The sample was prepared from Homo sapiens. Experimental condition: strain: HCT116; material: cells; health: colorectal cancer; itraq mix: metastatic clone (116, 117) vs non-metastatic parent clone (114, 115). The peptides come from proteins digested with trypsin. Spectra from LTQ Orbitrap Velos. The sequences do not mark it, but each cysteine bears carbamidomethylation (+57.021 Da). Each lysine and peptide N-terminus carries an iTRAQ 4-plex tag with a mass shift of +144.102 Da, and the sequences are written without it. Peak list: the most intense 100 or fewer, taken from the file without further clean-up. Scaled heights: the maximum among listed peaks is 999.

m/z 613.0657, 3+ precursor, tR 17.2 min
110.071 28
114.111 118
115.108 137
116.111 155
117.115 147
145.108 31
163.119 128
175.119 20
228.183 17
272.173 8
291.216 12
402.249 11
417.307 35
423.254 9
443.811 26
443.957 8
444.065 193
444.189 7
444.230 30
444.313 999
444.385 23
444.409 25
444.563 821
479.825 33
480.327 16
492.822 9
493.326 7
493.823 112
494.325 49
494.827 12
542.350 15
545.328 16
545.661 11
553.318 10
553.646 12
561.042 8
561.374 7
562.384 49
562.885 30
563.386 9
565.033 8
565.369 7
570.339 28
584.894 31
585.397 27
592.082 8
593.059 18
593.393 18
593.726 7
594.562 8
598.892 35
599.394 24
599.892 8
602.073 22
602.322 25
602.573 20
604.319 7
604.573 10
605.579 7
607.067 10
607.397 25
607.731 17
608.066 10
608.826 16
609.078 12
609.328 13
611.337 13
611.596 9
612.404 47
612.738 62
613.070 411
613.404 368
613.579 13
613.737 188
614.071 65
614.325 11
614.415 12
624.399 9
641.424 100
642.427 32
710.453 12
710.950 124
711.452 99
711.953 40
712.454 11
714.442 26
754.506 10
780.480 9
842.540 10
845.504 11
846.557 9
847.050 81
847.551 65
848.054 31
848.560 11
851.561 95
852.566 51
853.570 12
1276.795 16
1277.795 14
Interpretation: KPAEKPLPKPR
P(correct): 0.99
Modified residues: only the fixed ones
Theoretical neutral mass: 1836.1796 Da
Precursor mass error: -2.4 ppm
Cleavages seen: 7 of 10
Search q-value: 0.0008
From protein: Hepatoma-derived growth factor-related protein 2 (HDGFL2, Q7Z4V5)
Residues: 278-288
Neutral mass: 1836.175 Da
Stretches of unproven order: P2-E4, P8-K9
Matched peaks: tag reporter at 114.111, tag reporter at 115.108, tag reporter at 116.111, tag reporter at 117.115, cleaved tag at 145.108, y1 at 175.119, y2 at 272.173, b1 at 417.307, b5++ at 493.823, b5++ M+1 at 494.325, b5++ M+2 at 494.827, b6++ at 542.350, y7++ at 562.384, y7++ M+1 at 562.885, y7++ M+2 at 563.386, b7++ at 598.892, b7++ M+1 at 599.394, b7++ M+2 at 599.892, p-H2O+++ at 607.067, p-NH3+++ at 607.397, p-NH3+++ M+1 at 607.731, p-NH3+++ M+2 at 608.066, p+++ at 613.070, p+++ M+1 at 613.404, p+++ M+2 at 613.737, p+++ M+3 at 614.071, y4-NH3 at 624.399, y4 at 641.424, y4 M+1 at 642.427, y10++ at 710.950, y10++ M+1 at 711.452, y10++ M+2 at 711.953, y10++ M+3 at 712.454, b4 at 714.442, y5 at 754.506, y6 at 851.561, y6 M+1 at 852.566, y6 M+2 at 853.570, b8-NH3 at 1276.795, b8-NH3 M+1 at 1277.795